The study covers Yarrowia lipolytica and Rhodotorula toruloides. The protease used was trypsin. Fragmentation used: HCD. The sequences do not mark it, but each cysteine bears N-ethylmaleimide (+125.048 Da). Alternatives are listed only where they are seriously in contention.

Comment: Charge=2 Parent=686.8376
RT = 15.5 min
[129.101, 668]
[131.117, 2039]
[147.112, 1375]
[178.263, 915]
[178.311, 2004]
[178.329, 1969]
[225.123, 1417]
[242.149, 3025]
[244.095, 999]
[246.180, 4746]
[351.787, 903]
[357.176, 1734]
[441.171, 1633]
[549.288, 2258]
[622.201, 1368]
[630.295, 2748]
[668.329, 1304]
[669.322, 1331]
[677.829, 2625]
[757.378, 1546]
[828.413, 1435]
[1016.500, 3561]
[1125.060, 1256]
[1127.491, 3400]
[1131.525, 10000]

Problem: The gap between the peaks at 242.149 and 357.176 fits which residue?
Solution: Subtraction gives 115.027, which matches the residue mass of aspartate (D) (115.027).

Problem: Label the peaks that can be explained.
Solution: 147.112 = y1, 246.180 = y2, 549.288 = y5, 757.378 = y7, 828.413 = y8, 1016.500 = y10, 1131.525 = y11, 630.295 = y12^2, 242.149 = b2, 357.176 = b3, 1127.491 = b11, 129.101 = y1-H2O, 668.329 = y6-H2O, 225.123 = b2-NH3, 669.322 = b7-H2O, 677.829 = precursor-H2O^2, 441.171 = int. HTSD

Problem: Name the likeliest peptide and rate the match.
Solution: LQDSTAAHTSDVK
Conf.: secure

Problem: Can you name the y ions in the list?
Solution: y1, y2, y5, y7, y8, y10, y11 and y12.